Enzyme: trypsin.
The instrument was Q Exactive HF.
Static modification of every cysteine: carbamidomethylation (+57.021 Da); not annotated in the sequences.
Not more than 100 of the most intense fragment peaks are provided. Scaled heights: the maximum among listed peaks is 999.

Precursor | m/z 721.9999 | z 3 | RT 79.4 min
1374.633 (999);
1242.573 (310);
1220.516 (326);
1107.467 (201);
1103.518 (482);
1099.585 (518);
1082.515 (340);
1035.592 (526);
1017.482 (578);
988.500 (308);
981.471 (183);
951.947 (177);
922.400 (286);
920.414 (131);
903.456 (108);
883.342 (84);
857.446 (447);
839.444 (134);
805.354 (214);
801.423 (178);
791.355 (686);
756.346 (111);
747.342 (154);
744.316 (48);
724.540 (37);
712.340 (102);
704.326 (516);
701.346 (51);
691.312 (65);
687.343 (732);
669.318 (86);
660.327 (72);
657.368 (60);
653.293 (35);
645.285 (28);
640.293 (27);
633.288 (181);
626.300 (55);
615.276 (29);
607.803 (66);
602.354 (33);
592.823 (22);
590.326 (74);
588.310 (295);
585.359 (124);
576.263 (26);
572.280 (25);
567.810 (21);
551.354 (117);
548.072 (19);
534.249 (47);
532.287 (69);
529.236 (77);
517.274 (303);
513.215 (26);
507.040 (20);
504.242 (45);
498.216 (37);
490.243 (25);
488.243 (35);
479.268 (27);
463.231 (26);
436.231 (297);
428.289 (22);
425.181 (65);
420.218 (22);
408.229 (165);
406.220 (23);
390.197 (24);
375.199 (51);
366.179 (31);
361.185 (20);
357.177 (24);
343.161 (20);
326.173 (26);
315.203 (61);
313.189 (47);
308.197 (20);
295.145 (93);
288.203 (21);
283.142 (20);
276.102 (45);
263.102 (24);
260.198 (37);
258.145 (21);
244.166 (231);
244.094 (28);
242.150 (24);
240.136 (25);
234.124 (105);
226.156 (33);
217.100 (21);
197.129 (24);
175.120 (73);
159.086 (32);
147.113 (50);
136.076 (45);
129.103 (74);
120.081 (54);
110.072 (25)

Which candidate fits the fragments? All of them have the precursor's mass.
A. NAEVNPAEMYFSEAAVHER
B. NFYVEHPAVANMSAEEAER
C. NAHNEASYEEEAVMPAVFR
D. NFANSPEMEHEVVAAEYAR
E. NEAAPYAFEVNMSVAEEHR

Answer: B, NFYVEHPAVANMSAEEAER.

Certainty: 99%
Peak assignments:
| m/z | ion |
|---|---|
| 110.072 | imm H |
| 120.081 | imm F |
| 136.076 | imm Y |
| 175.120 | y1 |
| 234.124 | a2 |
| 242.150 | internal AVA |
| 366.179 | internal VEH |
| 375.199 | y3 |
| 425.181 | b3 |
| 463.231 | internal VEHP |
| 504.242 | y4 |
| 615.276 | y5-H2O |
| 633.288 | y5 |
| 653.293 | b5 |
| 704.326 | y6 |
| 747.342 | y14-H2O 2+ |
| 756.346 | y14 2+ |
| 791.355 | y7 |
| 922.400 | y8 |
| 951.947 | y17 2+ |
| 1107.467 | y10 |
| 1242.573 | b11 |
| 1374.633 | y13 |